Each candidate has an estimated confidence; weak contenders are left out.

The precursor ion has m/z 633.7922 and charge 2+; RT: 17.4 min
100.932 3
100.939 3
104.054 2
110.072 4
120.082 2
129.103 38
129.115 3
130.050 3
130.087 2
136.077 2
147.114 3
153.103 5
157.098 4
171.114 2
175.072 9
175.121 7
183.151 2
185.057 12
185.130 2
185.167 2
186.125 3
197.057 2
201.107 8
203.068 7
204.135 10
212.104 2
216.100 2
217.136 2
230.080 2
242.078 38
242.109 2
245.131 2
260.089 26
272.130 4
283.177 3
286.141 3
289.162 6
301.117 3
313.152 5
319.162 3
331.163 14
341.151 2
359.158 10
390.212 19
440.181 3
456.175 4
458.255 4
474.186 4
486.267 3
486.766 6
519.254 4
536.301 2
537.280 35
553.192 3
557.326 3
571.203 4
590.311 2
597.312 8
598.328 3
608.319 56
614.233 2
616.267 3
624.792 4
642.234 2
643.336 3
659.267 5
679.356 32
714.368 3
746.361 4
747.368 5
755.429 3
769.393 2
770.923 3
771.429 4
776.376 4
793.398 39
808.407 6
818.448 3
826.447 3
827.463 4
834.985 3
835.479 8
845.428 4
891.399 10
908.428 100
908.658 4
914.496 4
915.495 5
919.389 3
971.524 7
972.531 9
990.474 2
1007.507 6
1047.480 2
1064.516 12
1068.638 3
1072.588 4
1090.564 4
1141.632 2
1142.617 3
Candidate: DSGVDNAAFTNR
ID confidence: 0.99
Modifications: none | Theoretical neutral mass: 1265.5636 Da | Cleavages seen: 10 of 11 | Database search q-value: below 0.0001 | Protein match: Phage portal protein (C3Y92_18270, A0A4P6HQL3) | Location: 368-379 | Neutral mass: 1265.570 Da
Annotation:
* 120.082 = immonium F
* 129.103 = internal GV-CO
* 129.115 = immonium R
* 157.098 = internal GV
* 175.072 = a_2
* 175.121 = y_1
* 185.057 = b_2-H2O
* 203.068 = b_2
* 216.100 = internal TN
* 230.080 = internal DN
* 242.078 = b_3-H2O
* 260.089 = b_3
* 289.162 = y_2
* 301.117 = internal DNA
* 331.163 = a_4
* 341.151 = b_4-H2O
* 359.158 = b_4
* 390.212 = y_3
* 456.175 = b_5-H2O
* 474.186 = b_5
* 537.280 = y_4
* 571.203 = b_6-NH3
* 590.311 = y_5-H2O
* 608.319 = y_5
* 624.792 = prec-H2O²⁺
* 642.234 = b_7-NH3
* 659.267 = b_7
* 679.356 = y_6
* 776.376 = y_7-NH3
* 793.398 = y_7
* 891.399 = y_8-NH3
* 908.428 = y_8
* 990.474 = y_9-NH3
* 1064.516 = y_10

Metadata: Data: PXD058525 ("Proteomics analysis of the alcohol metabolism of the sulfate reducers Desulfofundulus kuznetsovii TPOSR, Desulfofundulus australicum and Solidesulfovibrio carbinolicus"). Recorded for this sample: material: cells; genotype: wild type; treatment: electron donor: methanol; dose: 20 mM; medium: sulfate basal medium with cobalt and vitamin B12; time: mid-exponential phase. Digestion enzyme: trypsin. Mass spectrometer Orbitrap Exploris 480, fragmentation HCD.